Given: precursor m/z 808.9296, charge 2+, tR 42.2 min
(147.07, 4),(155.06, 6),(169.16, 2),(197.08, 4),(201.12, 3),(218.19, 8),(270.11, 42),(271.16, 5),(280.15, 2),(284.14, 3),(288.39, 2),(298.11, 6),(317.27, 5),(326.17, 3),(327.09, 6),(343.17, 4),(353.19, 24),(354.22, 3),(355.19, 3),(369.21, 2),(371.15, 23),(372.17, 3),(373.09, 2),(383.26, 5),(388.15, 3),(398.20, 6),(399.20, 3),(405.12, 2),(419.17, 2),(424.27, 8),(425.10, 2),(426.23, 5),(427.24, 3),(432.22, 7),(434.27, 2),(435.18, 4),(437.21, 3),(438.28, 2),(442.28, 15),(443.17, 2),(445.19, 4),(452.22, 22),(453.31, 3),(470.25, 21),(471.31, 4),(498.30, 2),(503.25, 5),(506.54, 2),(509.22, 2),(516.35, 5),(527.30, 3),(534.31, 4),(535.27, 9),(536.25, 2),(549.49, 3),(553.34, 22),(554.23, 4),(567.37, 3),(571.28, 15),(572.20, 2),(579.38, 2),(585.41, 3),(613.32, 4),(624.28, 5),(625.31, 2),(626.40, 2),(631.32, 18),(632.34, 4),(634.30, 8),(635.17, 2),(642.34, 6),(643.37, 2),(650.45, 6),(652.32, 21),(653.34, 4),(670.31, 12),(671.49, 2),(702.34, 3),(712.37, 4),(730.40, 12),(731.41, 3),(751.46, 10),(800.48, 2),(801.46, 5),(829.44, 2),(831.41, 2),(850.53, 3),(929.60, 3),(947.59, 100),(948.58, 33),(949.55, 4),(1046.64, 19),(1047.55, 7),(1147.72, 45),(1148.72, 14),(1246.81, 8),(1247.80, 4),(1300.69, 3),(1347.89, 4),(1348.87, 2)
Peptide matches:
1) PGDTVTVPVTFADVAK [0.99]
Modified residues: none | Theoretical neutral mass: 1615.8457 Da | Intensity explained: 71% | Bonds covered: 14 of 15 | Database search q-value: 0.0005 | From protein: Cellulosome anchoring protein cohesin region (Ccel_0728, B8I7V0) | Precursor neutral mass: 1615.845 Da | Residues the ladder does not order: P1-G2
Matched peaks: 147.07 is y1 | 155.06 is b2 | 201.12 is y2-NH3 | 218.19 is y2 | 270.11 is b3 | 317.27 is y3 | 343.17 is a4 | 353.19 is b4-H2O | 354.22 is b4-H2O isotope | 371.15 is b4 | 372.17 is b4 isotope | 432.22 is y4 | 442.28 is a5 | 452.22 is b5-H2O | 453.31 is b5-H2O isotope | 470.25 is b5 | 471.31 is b5 isotope | 503.25 is y5 | 553.34 is b6-H2O | 554.23 is b6-H2O isotope | 571.28 is b6 | 572.20 is b6 isotope | 642.34 is a7 | 650.45 is y6 | 652.32 is b7-H2O | 653.34 is b7-H2O isotope | 670.31 is b7 | 671.49 is b7 isotope | 751.46 is y7 | 850.53 is y8 | 929.60 is y9-H2O | 947.59 is y9 | 948.58 is y9 isotope | 1046.64 is y10 | 1047.55 is y10 isotope | 1147.72 is y11 | 1148.72 is y11 isotope | 1246.81 is y12 | 1247.80 is y12 isotope | 1300.69 is b13

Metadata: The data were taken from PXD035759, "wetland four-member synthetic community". The sample: organism: Ruminiclostridium cellulolyticum + Desulfovibrio vulgaris + Methanospirillum hungatei + Methanosaeta concilii; strain: H10 + Hildenborough + JF-1 + GP6; material: cells (quad-culture cell pellet); medium: modified VM medium with 10 g/L cellulose. Protease for the digest: trypsin. The instrument in this experiment was LTQ Orbitrap Elite; ions were fragmented by HCD. Expect fragment mass errors of up to 0.5 m/z.